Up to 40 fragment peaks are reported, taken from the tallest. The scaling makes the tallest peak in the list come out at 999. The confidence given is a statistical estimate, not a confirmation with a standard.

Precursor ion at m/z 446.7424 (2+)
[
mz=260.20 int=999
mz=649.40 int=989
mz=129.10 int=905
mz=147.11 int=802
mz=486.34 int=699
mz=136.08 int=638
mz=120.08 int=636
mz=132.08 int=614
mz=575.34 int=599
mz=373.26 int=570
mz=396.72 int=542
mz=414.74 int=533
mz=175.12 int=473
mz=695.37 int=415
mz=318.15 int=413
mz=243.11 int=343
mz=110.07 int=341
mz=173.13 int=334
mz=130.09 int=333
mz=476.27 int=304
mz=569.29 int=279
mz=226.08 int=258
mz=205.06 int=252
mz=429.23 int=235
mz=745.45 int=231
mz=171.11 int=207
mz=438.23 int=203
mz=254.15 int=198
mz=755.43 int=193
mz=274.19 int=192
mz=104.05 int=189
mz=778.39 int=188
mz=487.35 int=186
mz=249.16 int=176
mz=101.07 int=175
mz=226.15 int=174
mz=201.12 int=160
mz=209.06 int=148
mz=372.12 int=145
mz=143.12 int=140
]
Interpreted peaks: 104.05 is imm M, 129.10 is y1-18, 130.09 is y1-17, 147.11 is y1, 205.06 is b2, 254.15 is b3-64, 260.20 is y2, 318.15 is b3, 414.74 is precursor-64^2, 429.23 is int IVTD, 438.23 is precursor-17^2, 476.27 is y4, 569.29 is b6-64, 575.34 is y5, 745.45 is y7
Suggested sequence: M[Oxidation]GIVTDIK
Certainty: very strong, 99%
Chemical formula: C38H69N9O13S
Theoretical neutral mass: 891.4736 Da
Mass error: -3.7 ppm
Matched intensity: 42%
Backbone bonds with an ion: 6 of 7
Organism: Bacteroides intestinalis
Neutral mass: 891.470 Da

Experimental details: Pellets and lyophilized supernatants were lysed in SDS/TEAB, reduced with DTT, alkylated with IAA and trypsin-digested on S-Trap columns. 1D nanoLC-MS/MS ran on a 75 cm C18 column with a 140 min gradient on an Orbitrap Exploris 480, top-15 DDA. The peptides come from proteins digested with trypsin. MS2 spectra: HCD, acquired on Orbitrap Exploris 480.